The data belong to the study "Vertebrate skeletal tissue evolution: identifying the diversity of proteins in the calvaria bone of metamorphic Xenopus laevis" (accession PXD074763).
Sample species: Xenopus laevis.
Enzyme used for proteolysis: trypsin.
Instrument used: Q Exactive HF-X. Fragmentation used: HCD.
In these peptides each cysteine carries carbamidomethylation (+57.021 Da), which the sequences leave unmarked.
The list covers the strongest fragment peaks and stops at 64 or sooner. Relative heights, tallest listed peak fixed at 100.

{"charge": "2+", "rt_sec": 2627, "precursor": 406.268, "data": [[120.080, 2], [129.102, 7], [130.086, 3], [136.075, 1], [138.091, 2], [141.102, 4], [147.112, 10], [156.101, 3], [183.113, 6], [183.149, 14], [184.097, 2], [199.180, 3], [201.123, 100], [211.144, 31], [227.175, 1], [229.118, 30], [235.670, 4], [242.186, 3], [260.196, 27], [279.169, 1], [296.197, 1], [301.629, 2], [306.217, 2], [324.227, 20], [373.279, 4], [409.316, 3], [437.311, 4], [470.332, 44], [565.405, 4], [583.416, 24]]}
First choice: DLLPLIK
Est. probability: 50%
Competing matches: DLLPIIK, probability 50%
Measured neutral mass: 810.521 Da
Annotated peaks for the first candidate: 147.112 = y1+ +K | 260.196 = y2+ +I | 373.279 = y3+ +L | 470.332 = y4+ +P | 235.670 = y4++ | 583.416 = y5+ +L | 229.118 = b2+ +DL | 129.102 = y1-H2O+ | 130.086 = y1-NH3+ | 242.186 = y2-H2O+ | 201.123 = a2+ | 183.149 = LP-CO internal | 199.180 = LL-CO internal | 211.144 = LP internal | 227.175 = LL internal | 324.227 = LLP internal | 437.311 = LLPL internal